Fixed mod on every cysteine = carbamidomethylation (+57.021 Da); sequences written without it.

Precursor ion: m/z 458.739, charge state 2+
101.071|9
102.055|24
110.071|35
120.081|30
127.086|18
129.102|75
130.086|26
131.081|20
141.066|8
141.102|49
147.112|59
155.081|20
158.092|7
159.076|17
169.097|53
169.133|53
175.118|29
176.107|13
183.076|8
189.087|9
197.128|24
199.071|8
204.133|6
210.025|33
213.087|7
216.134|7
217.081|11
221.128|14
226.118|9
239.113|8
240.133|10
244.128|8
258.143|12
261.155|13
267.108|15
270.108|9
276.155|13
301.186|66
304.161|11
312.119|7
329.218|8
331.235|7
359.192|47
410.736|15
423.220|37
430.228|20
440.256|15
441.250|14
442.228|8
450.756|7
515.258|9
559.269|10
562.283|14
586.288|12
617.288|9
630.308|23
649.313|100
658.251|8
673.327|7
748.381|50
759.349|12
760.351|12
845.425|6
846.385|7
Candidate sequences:
  APVSGTQEK | firm, 99%
Modified residues: none; Molecular formula: C38H65N11O15; Observed mass: 915.463 Da; Residues whose order the peaks leave open: G5-Q7
Ion assignments: 147.112 is y1+ | 276.155 is y2+ | 562.283 is y5+ | 649.313 is y6+ | 748.381 is y7+ | 423.220 is y8++ | 169.097 is b2+ | 129.102 is y1-H2O+ | 130.086 is y1-NH3+ | 258.143 is y2-H2O+ | 244.128 is y4-H2O++ | 141.102 is a2+ | 442.228 is internal PVSGT | 101.071 is imm. Q | 102.055 is imm. E

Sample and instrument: The sample analysed here came from Homo sapiens. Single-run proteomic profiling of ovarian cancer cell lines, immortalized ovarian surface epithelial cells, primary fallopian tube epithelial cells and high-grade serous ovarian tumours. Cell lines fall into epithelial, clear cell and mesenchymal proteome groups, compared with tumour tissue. Sample details: material: cell line; strain: PEO4. The sample was digested using trypsin. Peptides were fragmented with HCD.